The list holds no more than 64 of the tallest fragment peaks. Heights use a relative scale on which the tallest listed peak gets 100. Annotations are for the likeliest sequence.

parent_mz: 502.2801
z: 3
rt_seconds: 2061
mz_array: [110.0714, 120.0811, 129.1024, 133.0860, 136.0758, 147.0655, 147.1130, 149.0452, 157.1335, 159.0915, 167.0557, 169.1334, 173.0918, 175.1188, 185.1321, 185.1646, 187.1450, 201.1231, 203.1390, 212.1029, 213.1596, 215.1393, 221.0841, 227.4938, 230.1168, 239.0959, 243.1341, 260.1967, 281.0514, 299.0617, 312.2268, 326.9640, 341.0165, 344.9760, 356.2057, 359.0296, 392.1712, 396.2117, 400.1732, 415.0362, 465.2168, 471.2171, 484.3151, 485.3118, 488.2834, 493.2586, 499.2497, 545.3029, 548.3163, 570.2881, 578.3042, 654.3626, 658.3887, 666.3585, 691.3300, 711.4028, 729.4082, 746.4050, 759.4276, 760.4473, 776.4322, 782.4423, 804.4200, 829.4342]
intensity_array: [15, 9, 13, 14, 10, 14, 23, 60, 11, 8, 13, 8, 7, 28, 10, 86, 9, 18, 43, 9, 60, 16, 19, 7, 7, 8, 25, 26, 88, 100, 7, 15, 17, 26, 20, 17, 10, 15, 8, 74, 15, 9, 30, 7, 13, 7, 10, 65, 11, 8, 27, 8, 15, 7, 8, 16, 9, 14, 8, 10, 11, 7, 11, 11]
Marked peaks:
175.1188 y1+ +R
488.2834 y4+ +ALE
545.3029 y5+ +G
658.3887 y6+ +L
759.4276 y7+ +T
465.2168 b5+
578.3042 b6+ +L
829.4342 b9-H2O+
110.0714 immonium H
Best hit: NAAHALPATLGALER
Estimated confidence: high, 99%
Modifications: none
Monoisotopic mass: 1503.8158 Da
Backbone bonds with an ion: 7 of 14
Source protein: Procollagen galactosyltransferase 1 (COLGALT1, A5PK45)
Residues: 63-77
Taxon: Bos taurus

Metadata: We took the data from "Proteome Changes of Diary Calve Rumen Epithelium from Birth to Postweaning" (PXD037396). Material from Bos taurus was analysed. Recorded for this sample: strain: Holstein; material: rumen epithelium. Protease: trypsin. MS/MS on Q Exactive HF, fragmentation by HCD.